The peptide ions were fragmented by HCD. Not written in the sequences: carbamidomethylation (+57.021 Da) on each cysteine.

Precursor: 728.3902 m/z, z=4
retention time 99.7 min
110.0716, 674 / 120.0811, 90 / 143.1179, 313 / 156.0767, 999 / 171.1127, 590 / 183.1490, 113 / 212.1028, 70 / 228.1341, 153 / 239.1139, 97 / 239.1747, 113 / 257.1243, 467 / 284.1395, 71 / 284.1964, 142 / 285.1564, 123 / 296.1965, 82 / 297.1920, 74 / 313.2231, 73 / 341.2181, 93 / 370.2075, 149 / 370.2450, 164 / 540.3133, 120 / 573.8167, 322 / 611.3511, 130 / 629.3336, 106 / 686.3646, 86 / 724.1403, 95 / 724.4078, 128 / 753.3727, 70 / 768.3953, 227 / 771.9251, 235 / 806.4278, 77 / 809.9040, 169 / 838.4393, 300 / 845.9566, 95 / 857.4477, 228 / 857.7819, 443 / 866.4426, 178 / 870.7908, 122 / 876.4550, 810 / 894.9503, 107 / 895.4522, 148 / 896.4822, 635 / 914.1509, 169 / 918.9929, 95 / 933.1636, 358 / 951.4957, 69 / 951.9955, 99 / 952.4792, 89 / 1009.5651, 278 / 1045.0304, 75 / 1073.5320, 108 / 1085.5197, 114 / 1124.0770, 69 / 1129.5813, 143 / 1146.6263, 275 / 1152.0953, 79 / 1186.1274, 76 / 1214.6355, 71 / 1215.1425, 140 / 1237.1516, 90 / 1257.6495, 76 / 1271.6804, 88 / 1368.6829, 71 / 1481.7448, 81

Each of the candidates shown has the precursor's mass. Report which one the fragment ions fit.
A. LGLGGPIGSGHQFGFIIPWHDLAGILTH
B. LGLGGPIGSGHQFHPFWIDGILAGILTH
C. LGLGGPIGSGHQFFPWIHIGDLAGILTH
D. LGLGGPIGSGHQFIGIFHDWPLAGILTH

Answer: C
b and y ions matched: 18 for A, 21 for B, 24 for C and 19 for D.

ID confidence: high
Peak assignments: [(156.08, "y1 +H"), (257.12, "y2 +T"), (370.21, "y3 +L"), (540.31, "y5 +GI"), (611.35, "y6 +A"), (896.48, "y9 +GDL"), (1009.57, "y10 +I"), (1146.63, "y11 +H"), (573.82, "y11^2"), (771.93, "y14^2 +PWI"), (918.99, "y16^2 +FF"), (1152.10, "y21^2"), (768.40, "y21^3"), (838.44, "y23^3 +PI"), (857.45, "y24^3 +G"), (876.46, "y25^3 +G"), (914.15, "y26^3 +L"), (933.16, "y27^3 +G"), (171.11, "b2 +LG"), (284.20, "b3 +L"), (341.22, "b4 +G"), (951.50, "b18^2"), (1186.13, "b23^2"), (1214.64, "b24^2 +G"), (239.11, "y2-18"), (143.12, "a2"), (313.22, "a4"), (724.14, "prec-17^4"), (212.10, "int GGP"), (228.13, "int GLG"), (284.14, "int PW"), (285.16, "int GLGG"), (110.07, "imm. H"), (120.08, "imm. F"), (857.78, "y24^3 M+1"), (952.00, "b18^2 M+1"), (1215.14, "b24^2 M+1")]